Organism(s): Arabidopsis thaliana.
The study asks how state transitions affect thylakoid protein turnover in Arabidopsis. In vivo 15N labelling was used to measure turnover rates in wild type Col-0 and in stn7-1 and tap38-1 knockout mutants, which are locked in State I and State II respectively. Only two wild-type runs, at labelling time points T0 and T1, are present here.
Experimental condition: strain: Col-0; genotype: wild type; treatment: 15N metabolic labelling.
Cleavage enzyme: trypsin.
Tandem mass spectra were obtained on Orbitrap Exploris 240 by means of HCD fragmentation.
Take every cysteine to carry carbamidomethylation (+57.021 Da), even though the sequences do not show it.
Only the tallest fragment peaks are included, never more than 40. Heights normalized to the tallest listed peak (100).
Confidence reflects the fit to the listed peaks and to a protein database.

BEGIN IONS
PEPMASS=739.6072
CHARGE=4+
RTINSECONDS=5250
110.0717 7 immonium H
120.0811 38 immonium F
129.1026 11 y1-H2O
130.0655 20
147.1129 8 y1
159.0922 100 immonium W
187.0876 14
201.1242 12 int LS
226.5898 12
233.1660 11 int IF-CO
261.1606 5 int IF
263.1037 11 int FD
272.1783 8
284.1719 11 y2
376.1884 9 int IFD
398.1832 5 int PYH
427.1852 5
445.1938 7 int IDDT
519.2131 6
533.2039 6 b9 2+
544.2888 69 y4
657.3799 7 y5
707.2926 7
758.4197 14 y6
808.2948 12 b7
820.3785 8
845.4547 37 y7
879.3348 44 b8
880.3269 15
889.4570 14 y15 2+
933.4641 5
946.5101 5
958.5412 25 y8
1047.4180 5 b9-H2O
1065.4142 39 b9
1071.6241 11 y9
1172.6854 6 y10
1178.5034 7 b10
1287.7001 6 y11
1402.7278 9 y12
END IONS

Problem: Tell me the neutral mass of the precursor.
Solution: 2954.400 Da, the result of (m/z minus 1.00728) times 4.

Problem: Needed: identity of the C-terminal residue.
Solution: K, lysine.

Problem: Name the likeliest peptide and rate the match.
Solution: KTCDGMDAWIFDIDDTLLSTIPYHK
Probability: 0.99

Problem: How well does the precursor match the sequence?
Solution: With a calculated m/z of 739.6030, the error comes to +5.6 ppm.